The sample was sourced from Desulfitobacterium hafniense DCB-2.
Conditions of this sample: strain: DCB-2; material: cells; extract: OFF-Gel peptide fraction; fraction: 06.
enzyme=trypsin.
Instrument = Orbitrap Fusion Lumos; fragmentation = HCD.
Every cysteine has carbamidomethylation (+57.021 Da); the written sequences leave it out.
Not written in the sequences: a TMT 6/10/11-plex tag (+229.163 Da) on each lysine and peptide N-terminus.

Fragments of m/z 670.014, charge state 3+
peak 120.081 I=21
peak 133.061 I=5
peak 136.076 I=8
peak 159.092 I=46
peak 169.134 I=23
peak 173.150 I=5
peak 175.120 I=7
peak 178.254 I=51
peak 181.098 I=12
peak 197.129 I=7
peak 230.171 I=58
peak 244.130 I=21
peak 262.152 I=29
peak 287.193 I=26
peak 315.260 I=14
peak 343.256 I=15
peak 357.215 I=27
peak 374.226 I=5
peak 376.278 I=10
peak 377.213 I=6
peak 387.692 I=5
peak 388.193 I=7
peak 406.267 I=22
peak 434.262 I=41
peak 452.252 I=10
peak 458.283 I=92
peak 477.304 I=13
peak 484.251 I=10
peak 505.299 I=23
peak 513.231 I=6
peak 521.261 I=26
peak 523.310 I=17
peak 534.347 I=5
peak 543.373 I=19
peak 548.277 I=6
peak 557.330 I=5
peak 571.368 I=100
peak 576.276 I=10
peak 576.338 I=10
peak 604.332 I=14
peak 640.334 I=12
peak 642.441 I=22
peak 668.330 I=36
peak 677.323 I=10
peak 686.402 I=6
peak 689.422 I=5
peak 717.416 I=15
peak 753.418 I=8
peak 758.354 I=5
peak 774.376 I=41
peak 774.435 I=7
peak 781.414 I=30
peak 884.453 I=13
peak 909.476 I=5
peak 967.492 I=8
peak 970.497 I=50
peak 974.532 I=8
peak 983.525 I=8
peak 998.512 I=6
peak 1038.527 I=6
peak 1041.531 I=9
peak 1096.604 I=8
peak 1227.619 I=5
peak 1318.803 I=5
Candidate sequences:
* GSM[+15.9949]FIWAPVPTAQDSR | 0.99
Formula: C87[13C]4H139N22[15N]O26S
Calculated monoisotopic mass: 2007.0087 Da
Share of listed intensity explained: 42%
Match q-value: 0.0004
Protein match: Aminotransferase class I and II (Dhaf_3098, B8G060)
Residues: 319-334
Species: Desulfitobacterium hafniense
Observed mass: 2007.020 Da
Order taken from the database: P8-V9, A12-D14
Explained peaks: 175.12 = y1; 262.15 = y2; 576.28 = y5; 677.32 = y6; 774.38 = y7; 387.69 = y7 2+; 970.50 = y9; 1041.53 = y10; 1227.62 = y11; 287.19 = b1; 374.23 = b2; 521.26 = b3; 668.33 = b4; 781.41 = b5; 967.49 = b6; 1038.53 = b7; 604.33 = b4-CH4SO; 717.42 = b5-CH4SO; 974.53 = b7-CH4SO; 640.33 = a4; 753.42 = a5; 513.23 = int. PTAQD; 120.08 = imm(F); 159.09 = imm(W); 230.17 = whole tag